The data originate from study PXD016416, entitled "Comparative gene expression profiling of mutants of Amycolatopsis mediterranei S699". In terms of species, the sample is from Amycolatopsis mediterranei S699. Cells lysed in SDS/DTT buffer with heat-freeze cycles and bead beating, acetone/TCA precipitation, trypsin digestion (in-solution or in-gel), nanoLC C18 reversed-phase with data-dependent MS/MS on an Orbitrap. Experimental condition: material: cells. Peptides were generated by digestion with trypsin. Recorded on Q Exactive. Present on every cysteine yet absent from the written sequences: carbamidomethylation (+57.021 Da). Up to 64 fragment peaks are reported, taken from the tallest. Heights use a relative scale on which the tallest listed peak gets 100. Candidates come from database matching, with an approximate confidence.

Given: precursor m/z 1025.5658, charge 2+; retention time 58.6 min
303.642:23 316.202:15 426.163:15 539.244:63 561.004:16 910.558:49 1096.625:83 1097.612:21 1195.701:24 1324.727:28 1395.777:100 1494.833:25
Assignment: QEANLVAEVGEPLLEVLAR - probable
Theoretical neutral mass: 2049.1106 Da; Precursor mass error: +3.1 ppm; Explained intensity: 84%; Bond coverage: 6 of 18; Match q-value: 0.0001; Protein: Magnesium chelatase subunit ChlI (RAM_25115, A0A9R0NZH4); Protein positions: 267-285; Species: Amycolatopsis mediterranei; Neutral mass: 2049.117 Da
Peak identities: 426.163 [b4-NH3] | 539.244 [b5-NH3] | 910.558 [y8] | 1096.625 [y10] | 1195.701 [y11] | 1324.727 [y12] | 1395.777 [y13] | 1494.833 [y14]